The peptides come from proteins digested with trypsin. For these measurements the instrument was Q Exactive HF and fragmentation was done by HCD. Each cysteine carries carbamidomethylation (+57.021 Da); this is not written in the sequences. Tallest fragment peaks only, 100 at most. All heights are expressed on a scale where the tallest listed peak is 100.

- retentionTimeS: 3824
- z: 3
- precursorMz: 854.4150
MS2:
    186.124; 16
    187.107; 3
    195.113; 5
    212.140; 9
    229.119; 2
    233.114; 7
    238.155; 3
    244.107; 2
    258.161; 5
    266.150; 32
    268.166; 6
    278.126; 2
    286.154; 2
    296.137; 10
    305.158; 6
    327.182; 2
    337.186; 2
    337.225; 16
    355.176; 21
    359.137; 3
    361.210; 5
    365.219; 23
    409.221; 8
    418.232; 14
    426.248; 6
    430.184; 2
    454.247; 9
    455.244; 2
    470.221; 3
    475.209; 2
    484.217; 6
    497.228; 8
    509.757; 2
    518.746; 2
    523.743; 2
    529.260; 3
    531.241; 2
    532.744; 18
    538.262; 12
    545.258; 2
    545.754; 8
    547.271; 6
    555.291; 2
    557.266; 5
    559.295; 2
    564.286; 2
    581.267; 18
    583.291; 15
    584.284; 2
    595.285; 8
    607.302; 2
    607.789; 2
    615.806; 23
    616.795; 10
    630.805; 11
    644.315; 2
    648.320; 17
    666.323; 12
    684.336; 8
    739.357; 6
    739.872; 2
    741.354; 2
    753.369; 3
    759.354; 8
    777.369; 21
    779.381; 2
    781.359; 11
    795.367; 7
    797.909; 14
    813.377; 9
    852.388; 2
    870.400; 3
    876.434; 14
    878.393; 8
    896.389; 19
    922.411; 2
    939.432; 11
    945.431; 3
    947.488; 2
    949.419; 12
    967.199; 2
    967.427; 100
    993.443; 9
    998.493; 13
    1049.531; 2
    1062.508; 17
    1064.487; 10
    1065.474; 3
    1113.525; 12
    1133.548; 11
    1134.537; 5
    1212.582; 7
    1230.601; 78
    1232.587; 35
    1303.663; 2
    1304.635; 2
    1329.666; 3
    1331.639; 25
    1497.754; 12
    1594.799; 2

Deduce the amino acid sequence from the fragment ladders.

Precursor m/z = 854.4150, charge = 3+, neutral mass = 2560.223 Da.

Starting from water plus a proton (19.018), the y series reads from the C-terminus:
y2 233.114: +214.096 = a gap that may be D + V (this step gives no order)
y3 361.210: +128.096 = K
y4 418.232: +57.022 = G
y5 547.271: +129.039 = E
y6 648.320: +101.049 = T
y7 777.369: +129.049 = E
y8 876.434: +99.065 = V
y9 1062.508: +186.074 = W
y10 1133.548: +71.040 = A
y11 1230.601: +97.053 = P
y12 1329.666: +99.065 = V
y14 1497.754: +168.088 = a gap that may be A + P (this step gives no order)
y15 1594.799: +97.045 = P
Remaining mass between the last y ion and MH+: 966.43 = a gap (residues unknown)

Beginning at a proton (1.007), read the b ions from the N-terminus:
b(n) 296.137: +295.130 = a gap (residues unknown)
b(n) 409.221: +113.084 = L/I
b(n) 538.262: +129.041 = E
b(n) 595.285: +57.023 = G
b(n) 781.359: +186.074 = W
b(n) 896.389: +115.030 = D
b(n) 967.427: +71.038 = A
b(n) 1064.487: +97.060 = P
b(n) 1232.587: +168.100 = a gap that may be A + P (this step gives no order)
b(n) 1331.639: +99.052 = V

Sequence with mass gaps: [295.130 Da]LEGWDAP[168.100 Da]VPAWVETEGK[214.096 Da]. L stands for leucine or isoleucine, which have the same mass.

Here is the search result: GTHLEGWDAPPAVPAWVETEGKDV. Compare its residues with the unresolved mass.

GTH accounts for the 295.130 gap (calc. 295.128).
PA accounts for the 168.100 gap (calc. 168.090).
DV accounts for the 214.096 gap (calc. 214.095).
The peptide's calculated mass is 2560.223 Da.

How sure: 0.99
Fragment assignments: 967.427 -> b9 | 1230.601 -> y11 | 1232.587 -> b12 | 266.150 -> internal APP | 1331.639 -> b13 | 365.219 -> internal PPAV | 615.806 -> y11++ | 777.369 -> y7 | 355.176 -> internal PAW | 896.389 -> b8 | 581.267 -> b11++ | 532.744 -> b10++ | 1062.508 -> y9 | 648.320 -> y6 | 186.124 -> internal GK | 583.291 -> internal PAWVE | 797.909 -> y15++ | 418.232 -> y4 | 876.434 -> y8 | 949.419 -> b9-H2O | 538.262 -> b5 | 666.323 -> b13++ | 1497.754 -> y14 | 781.359 -> b7 | 1133.548 -> y10 | 939.432 -> a9 | 296.137 -> b3 | 1064.487 -> b10 | 616.795 -> b12++ | 454.247 -> internal VPAW | 595.285 -> b6 | 878.393 -> b8-H2O | 684.336 -> internal PAWVET | 409.221 -> b4 | 759.354 -> y7-H2O | 1212.582 -> y11-H2O | 233.114 -> y2 | 268.166 -> internal PAV | 484.217 -> b9++ | 547.271 -> y5 | 361.210 -> y3 | 195.113 -> internal PP | 258.161 -> internal WV-CO | 529.260 -> y5-H2O | 753.369 -> a7 | 1329.666 -> y12 | 359.137 -> internal GWD | 286.154 -> internal WV | 229.119 -> internal VE | 523.743 -> b10-H2O++ | 741.354 -> b15-H2O++ | 337.186 -> internal APPA | 475.209 -> b9-H2O++ | 244.107 -> internal GW | 1594.799 -> y15 | 278.126 -> b3-H2O | 607.789 -> b12-H2O++